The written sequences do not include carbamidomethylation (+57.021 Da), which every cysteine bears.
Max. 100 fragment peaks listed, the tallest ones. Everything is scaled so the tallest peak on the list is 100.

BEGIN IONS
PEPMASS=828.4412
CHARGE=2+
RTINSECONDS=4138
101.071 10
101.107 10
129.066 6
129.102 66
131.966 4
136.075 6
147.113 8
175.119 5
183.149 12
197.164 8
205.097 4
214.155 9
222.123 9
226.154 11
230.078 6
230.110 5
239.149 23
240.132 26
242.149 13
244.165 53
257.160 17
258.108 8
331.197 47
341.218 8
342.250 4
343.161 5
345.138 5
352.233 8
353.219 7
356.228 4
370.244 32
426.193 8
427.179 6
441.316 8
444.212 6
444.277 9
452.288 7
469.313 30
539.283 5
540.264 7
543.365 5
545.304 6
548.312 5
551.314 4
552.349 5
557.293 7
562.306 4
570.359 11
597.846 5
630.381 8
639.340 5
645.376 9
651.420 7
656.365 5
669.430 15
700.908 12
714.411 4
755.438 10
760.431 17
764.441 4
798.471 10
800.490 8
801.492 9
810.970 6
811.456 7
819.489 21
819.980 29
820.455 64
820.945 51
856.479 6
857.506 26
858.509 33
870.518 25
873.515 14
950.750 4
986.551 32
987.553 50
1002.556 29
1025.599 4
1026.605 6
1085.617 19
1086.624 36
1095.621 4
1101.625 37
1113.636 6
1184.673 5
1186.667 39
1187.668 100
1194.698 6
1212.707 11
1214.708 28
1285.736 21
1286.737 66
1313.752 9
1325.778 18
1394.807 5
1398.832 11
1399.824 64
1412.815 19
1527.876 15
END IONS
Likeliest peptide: NDLENSLPKPYLPR
Match probability: 90%
PTMs: none
Formula: C74H118N20O23
Calculated mass: 1654.8679 Da
Mass error: -0.0 ppm
Explained intensity: 5%
Backbone bonds with an ion: 7 of 13
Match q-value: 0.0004
Neutral mass: 1654.868 Da
Order not shown by the fragments: N1-D2, N5-L7, P8-K9, Y11-P13
Matched peaks: y7 at 870.518, K immonium at 101.107, y5 at 645.376, Y immonium at 136.075, b2 at 230.078, b3 at 343.161, y1 at 175.119, y4 at 548.312, y10 at 1184.673
Further peaks fit a co-eluting peptide: KQIVTVEGGLSVISPK (2+, m/z 827.99): y1 at 147.113, y2 at 244.165, b2 at 257.160, y3 at 331.197, b3 at 370.244, b4 at 469.313, b5 at 570.359, y6 at 630.381, b6 at 669.430, b7 at 798.471, y8 at 800.490, y9 at 857.506, y10 at 986.551, b10 at 1025.599, y11 at 1085.617, y12 at 1186.667, y13 at 1285.736

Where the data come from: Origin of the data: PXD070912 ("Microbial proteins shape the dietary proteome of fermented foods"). The sample: material: tempeh; extract: SDS lysate, S-Trap tryptic peptides. Digestion protease: trypsin. Fragment spectra were generated by HCD and measured on Orbitrap Exploris 480.